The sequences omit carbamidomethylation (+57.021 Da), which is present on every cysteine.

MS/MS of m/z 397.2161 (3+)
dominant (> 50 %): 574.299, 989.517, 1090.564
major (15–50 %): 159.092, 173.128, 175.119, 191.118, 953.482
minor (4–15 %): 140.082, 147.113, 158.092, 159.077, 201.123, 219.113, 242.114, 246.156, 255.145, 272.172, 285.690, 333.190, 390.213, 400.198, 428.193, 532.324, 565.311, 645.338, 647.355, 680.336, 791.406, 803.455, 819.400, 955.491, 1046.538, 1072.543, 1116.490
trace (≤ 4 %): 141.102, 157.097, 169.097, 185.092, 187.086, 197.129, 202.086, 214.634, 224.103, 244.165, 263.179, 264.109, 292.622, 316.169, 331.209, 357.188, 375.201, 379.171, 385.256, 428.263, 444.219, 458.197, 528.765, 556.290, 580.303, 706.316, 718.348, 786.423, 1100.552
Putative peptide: VTGERDFLPR 0.99
Modifications: none
Mass error: +1.1 ppm
Explained intensity: 42%
Bonds covered: 8 of 9
Ion assignments:
- y1, 175.12
- y2, 272.17
- y3, 385.26
- y4, 532.32
- y5, 647.36
- y6, 803.46
- y8, 989.52
- y9, 1090.56
- b2, 201.12
- y1-NH3, 158.09
- y2-NH3, 255.15
- y6-NH3, 786.42
- a2, 173.13
- int(TG), 159.08
- int(TGER), 444.22
- int(GERD), 458.20

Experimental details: organism=Caenorhabditis elegans. Sample details: material: whole worm lysate, RNA bait pulldown; time: gravid adult; medium: NGM plates with E. coli HB101. The digesting enzyme was trypsin. Instrument of acquisition: Q Exactive. Charge deconvolution was applied to those fragments whose charge was readable.